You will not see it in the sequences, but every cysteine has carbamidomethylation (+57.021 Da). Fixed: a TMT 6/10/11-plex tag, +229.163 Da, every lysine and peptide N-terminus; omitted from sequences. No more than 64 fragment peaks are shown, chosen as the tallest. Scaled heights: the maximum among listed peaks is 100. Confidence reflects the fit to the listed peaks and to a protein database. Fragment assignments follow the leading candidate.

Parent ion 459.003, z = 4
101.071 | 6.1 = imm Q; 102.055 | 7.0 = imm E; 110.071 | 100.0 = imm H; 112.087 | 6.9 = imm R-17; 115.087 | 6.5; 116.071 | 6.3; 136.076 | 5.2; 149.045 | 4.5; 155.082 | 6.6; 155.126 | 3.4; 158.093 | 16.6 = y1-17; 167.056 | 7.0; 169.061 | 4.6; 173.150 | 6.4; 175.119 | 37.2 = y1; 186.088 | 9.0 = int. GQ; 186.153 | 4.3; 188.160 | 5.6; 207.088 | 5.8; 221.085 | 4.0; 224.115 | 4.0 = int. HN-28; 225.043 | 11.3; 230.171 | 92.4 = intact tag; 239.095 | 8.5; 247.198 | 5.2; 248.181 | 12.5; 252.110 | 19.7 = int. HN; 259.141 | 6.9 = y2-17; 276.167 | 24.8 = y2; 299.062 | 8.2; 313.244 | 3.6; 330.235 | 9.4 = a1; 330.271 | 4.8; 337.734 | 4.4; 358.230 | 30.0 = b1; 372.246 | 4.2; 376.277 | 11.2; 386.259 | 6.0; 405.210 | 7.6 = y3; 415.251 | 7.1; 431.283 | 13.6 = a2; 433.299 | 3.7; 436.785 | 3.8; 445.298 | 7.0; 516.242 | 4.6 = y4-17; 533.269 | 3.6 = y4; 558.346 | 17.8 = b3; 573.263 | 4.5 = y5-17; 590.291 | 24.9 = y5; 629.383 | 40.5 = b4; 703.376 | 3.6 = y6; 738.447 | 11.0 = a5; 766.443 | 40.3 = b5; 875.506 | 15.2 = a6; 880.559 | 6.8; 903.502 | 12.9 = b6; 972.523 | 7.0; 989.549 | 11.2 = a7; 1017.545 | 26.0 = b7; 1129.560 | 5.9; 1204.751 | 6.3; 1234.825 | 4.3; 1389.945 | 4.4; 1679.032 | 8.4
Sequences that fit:
1. QTVAHHNLLGQETR (firm, 99%)
Formula: C75[13C]4H130N25[15N]O24 | Calculated monoisotopic mass: 1831.9856 Da | Bonds covered: 12 of 13 | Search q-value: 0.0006 | Protein: Cytoplasmic dynein 2 intermediate chain 1 (DYNC2I1, Q8WVS4) | Measured neutral mass: 1831.983 Da

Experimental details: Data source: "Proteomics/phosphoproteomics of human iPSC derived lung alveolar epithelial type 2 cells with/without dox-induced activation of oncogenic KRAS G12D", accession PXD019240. In terms of species, the sample is from Homo sapiens. Human iPSC-derived alveolar epithelial type 2 cells (iAEC2s) engineered with a doxycycline-inducible oncogenic KRAS G12D cassette were used to model the earliest events of lung adenocarcinoma initiation. Dox-exposed and vehicle-exposed cells were compared by TMT-labelled deep proteomics and phosphoproteomics; all eight samples were pooled in one TMT set, so every run holds both conditions. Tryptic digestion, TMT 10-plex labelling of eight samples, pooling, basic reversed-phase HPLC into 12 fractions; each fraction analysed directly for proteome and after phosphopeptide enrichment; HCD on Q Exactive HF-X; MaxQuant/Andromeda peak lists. Recorded for this sample: strain: iPSC line with NKX2-1 GFP and SFTPC tdTomato reporters; material: iPSC-derived alveolar epithelial type 2 cells; genotype: doxycycline-inducible KRAS G12D in AAVS1; extract: whole proteome; tmt mix: doxycycline vs vehicle. The protease here was trypsin. The experiment used Q Exactive HF-X as its mass spectrometer. Multiply charged fragments may be listed at their singly charged m/z, since the data were charge-deconvoluted.